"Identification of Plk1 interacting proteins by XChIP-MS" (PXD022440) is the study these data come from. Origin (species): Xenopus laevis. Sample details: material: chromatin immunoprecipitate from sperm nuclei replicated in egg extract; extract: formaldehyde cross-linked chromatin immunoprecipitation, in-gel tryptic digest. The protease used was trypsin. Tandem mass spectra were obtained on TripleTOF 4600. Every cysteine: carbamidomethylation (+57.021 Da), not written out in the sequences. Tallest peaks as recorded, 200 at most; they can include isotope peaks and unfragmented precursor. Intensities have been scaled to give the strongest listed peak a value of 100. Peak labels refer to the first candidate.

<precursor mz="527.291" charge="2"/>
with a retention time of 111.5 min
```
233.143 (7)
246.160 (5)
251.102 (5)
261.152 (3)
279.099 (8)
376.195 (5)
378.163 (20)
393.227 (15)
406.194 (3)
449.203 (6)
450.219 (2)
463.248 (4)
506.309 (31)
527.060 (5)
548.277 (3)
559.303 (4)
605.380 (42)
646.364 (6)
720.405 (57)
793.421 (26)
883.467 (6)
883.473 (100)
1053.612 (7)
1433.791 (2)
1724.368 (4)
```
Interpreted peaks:
- 246.160: y2 +AR
- 393.227: y3 +F
- 506.309: y4 +I
- 605.380: y5 +V
- 720.405: y6 +D
- 883.467: y7 +Y
- 449.203: b4
- 548.277: b5 +V
- 376.195: y3-NH3
- 251.102: int YD-CO
- 279.099: int YD
Likeliest peptide: AVYDVIFAR
Confidence: firm
Also possible: -
Modified residues: none; Chemical formula: C50H76N12O13; Monoisotopic mass: 1052.5655 Da; Cleavages seen: 6 of 8; Observed mass: 1052.567 Da